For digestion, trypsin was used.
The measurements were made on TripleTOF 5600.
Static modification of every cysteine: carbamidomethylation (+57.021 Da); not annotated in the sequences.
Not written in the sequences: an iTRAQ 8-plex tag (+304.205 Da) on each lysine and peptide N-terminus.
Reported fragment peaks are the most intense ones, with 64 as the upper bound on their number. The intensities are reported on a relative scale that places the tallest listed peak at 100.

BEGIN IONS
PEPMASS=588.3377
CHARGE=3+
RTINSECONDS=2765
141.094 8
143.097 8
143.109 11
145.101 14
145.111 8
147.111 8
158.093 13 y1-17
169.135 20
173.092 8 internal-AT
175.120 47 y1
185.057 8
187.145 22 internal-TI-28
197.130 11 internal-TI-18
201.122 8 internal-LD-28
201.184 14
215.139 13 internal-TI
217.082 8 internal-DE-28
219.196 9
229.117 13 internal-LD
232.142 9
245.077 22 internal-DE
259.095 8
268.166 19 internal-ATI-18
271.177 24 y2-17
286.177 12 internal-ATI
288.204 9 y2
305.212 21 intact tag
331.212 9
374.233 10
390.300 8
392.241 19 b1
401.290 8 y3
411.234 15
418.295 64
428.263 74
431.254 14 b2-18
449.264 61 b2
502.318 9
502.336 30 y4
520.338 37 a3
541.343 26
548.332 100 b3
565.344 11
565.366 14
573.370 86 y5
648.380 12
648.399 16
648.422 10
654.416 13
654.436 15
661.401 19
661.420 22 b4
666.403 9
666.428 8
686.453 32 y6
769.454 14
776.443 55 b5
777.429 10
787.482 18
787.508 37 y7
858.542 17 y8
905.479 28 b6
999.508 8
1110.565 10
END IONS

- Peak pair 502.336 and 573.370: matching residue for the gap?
  Subtraction gives 71.034, which matches the residue mass of alanine (A) (71.037).

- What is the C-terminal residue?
  R = arginine.

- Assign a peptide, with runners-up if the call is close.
  SGVLDEATIATILR - good, 90%

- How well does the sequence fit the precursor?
  That is an error of -13.1 ppm, since the calculated m/z is 588.3454.

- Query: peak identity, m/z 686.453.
  The signal at m/z 686.453 is annotated y6: the last 6 residues (IATILR), charge 1+.